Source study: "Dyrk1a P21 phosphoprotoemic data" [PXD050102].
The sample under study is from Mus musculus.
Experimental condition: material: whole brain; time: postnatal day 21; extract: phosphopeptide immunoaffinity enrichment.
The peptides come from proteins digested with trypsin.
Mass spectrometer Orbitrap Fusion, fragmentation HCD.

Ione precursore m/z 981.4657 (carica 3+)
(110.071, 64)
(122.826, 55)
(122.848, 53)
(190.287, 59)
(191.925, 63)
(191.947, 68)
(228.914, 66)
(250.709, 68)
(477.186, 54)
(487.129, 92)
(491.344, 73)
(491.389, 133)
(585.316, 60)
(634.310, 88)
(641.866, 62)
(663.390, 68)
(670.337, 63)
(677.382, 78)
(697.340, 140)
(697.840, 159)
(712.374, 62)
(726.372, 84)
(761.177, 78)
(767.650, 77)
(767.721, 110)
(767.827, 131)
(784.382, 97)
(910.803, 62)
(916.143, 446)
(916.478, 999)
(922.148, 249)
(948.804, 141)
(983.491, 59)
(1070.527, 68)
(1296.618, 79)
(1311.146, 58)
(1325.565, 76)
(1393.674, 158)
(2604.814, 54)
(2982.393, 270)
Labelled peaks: 712.374 y7; 983.491 y10; 1070.527 y11; 1296.618 y13; 1393.674 y14; 697.340 y14++; 634.310 b8-H3PO4++; 726.372 b10-H3PO4++; 948.804 parent-H3PO4+++; 697.840 y14++ isotope
Best hit: [TMTpro]-RELS[Phospho]RS[Phospho]GDLAPPESPSSPGQASPR (probable)
PTMs: a TMTpro tag on the N-terminus, phosphorylation on S4 and phosphorylation on S6
Chemical formula: C110[13C]7H195N35[15N]2O47P2
Precursor error: +3.3 ppm
Intensity explained: 21%
Bonds covered: 5 of 23
Source protein: Spermatogenesis-associated protein 2-like protein (Spata2l, Q8BNN1)
Residues: 313-336
Precursor neutral mass: 2941.375 Da
Order not shown by the fragments: R1-A10, P12-E13, P15-S17, P18-R24